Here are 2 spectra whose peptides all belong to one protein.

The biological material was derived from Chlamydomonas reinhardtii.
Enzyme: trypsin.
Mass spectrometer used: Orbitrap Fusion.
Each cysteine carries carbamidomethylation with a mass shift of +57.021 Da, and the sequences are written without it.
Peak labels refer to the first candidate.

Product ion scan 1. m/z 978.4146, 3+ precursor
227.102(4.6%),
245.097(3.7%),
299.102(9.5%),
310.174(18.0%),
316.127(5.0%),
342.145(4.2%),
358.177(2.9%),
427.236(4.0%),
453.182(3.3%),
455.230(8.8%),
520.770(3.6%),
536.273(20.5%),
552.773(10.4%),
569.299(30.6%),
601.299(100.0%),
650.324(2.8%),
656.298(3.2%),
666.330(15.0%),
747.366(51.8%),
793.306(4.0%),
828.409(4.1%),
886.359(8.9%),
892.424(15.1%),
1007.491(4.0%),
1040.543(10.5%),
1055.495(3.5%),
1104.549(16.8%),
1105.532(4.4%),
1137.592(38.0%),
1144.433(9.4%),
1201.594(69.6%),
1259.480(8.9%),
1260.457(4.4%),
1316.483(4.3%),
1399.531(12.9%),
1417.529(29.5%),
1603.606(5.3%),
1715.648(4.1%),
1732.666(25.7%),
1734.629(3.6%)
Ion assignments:
* 310.174 = y2
* 536.273 = y4
* 650.324 = y5
* 747.366 = y6
* 1007.491 = y8
* 1104.549 = y9
* 552.773 = y9(2+)
* 1201.594 = y10
* 601.299 = y10(2+)
* 656.298 = b5
* 886.359 = b7
* 1144.433 = b9
* 1259.480 = b10
* 1316.483 = b11
* 1417.529 = b12
* 1603.606 = b13
* 1732.666 = b14
* 1040.543 = y9-64
* 520.770 = y9-64(2+)
* 1137.592 = y10-64
* 569.299 = y10-64(2+)
* 227.102 = b4-17(2+)
* 1399.531 = b12-18
* 793.306 = b13-18(2+)
* 1715.648 = b14-17
* 245.097 = internal PM[Oxidation]
* 316.127 = internal WE
* 342.145 = internal PPM[Oxidation]
* 358.177 = internal PM[Oxidation]I
* 455.230 = internal PPM[Oxidation]I
* 666.330 = internal PPM[Oxidation]IPN
Peptide matches:
  KPEDWDDEEDGTWEPPM[Oxidation]IPNPEYK [good, 90%]

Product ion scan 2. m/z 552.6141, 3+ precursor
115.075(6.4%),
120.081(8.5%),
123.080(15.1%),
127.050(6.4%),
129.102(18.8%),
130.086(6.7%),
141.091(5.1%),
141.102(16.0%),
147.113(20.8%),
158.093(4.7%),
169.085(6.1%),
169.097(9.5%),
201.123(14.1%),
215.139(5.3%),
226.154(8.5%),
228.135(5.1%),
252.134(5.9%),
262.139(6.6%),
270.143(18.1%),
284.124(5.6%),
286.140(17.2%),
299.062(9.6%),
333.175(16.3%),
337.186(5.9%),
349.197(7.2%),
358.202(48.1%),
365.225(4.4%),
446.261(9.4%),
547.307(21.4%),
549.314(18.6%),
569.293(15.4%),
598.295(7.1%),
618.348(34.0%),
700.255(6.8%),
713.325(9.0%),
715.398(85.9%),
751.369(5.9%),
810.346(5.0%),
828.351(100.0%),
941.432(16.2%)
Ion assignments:
* 147.113 = y1
* 262.139 = y2
* 333.175 = y3
* 446.261 = y4
* 547.307 = y5
* 618.348 = y6
* 715.398 = y7
* 358.202 = y7(2+)
* 226.154 = b2
* 598.295 = b5
* 713.325 = b6
* 828.351 = b7
* 941.432 = b8
* 129.102 = y1-18
* 130.086 = y1-17
* 349.197 = y7-18(2+)
* 337.186 = b3-18
* 169.097 = b3-18(2+)
* 810.346 = b7-18
* 215.139 = internal TI
* 252.134 = internal PAT-18
* 270.143 = internal PAT
* 284.124 = internal PEG
* 569.293 = internal PATIAD
* 700.255 = internal PEGWDD
Peptide matches:
  KPEGWDDIPATIADK [firm, 99%]

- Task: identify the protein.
  Calreticulin (Q9STD3).

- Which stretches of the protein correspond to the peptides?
  KPEGWDDIPATIADK (235-249), KPEDWDDEEDGTWEPPMIPNPEYK (253-276).

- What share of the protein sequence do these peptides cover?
  Covered: 39 of 420 residues = 9%.